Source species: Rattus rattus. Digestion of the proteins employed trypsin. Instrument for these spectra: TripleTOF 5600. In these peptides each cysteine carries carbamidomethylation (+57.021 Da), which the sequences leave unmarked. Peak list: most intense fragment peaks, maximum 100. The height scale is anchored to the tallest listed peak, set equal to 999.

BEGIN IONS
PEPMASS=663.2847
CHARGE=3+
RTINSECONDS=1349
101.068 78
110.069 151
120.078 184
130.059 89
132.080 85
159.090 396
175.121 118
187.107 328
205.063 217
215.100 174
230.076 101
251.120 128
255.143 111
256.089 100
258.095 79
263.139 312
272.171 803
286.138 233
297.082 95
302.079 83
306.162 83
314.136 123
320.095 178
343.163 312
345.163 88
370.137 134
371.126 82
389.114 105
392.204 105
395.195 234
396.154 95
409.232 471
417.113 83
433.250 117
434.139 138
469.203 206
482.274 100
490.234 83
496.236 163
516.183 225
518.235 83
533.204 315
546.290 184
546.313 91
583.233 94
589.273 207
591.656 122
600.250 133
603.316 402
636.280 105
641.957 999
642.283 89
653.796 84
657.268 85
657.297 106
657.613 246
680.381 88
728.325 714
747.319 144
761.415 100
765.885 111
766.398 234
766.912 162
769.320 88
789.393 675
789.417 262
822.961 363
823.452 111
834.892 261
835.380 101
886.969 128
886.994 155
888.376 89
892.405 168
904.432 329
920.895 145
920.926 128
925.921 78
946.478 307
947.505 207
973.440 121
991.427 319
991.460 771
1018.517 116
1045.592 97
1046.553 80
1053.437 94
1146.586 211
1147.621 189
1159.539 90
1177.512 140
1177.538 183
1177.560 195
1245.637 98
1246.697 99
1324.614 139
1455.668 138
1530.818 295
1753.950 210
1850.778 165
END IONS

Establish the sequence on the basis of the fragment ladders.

Neutral mass 1986.832 Da (precursor m/z 663.2847, 3+).

y fragments, read from the C-terminus, starting with one water and one proton (19.018):
y1 175.121: +156.103 = R
y2 272.171: +97.050 = P
y3 409.232: +137.061 = H
y4 546.290: +137.058 = H
y5 603.316: +57.026 = G
y6 789.393: +186.077 = W
y7 904.432: +115.039 = D
y8 991.460: +87.028 = S
y9 1177.538: +186.078 = W
y10 1324.614: +147.076 = F
y11 1455.668: +131.054 = M
How far from the last y ion to MH+? 532.17 = residues left unassigned

Here is the b series, read from the N-terminus and starting from a proton (1.007):
b2 205.063: +204.056 = maybe G + M(+15.99); order not shown
b3 320.095: +115.032 = D
b4 434.139: +114.044 = N
b5 533.204: +99.065 = V

So far the sequence reads [gap 204.056]DNVMFWSDWGHHPR, with masses in place of the unread parts.

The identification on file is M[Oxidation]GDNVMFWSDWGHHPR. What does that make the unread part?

204.056 Da is M[Oxidation]G, whose residues add up to 204.057.
Its calculated mass is 1986.825 Da, and the precursor gives 1986.832.

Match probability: 99%
Fragment ions: 641.957 = parent-CH4SO+++, 272.171 = y2+, 991.460 = y8+, 728.325 = y11++, 789.393 = y6+, 409.232 = y3+, 603.316 = y5+, 159.090 = Imm-W, 904.432 = y7+, 533.204 = b5+, 834.892 = y13++, 657.613 = parent-NH3+++, 395.195 = y6++, 516.183 = b5-NH3+, 205.063 = b2+, 589.273 = y9++, 120.078 = Imm-F, 546.290 = y4+, 1177.538 = y9+, 320.095 = b3+, 892.405 = y14++, 496.236 = y8++, 110.069 = Imm-H, 920.895 = y15++, 747.319 = b7-CH4SO+, 1324.614 = y10+, 434.139 = b4+, 1455.668 = y11+, 370.137 = b4-CH4SO+, 600.250 = b6-CH4SO+, 973.440 = y8-H2O+, 175.121 = y1+, 255.143 = y2-NH3+, 392.204 = y3-NH3+, 1159.539 = y9-H2O+, 345.163 = internal-NVM, 657.268 = parent-H2O+++, 653.796 = y10-H2O++, 302.079 = b3-H2O+, 417.113 = b4-NH3+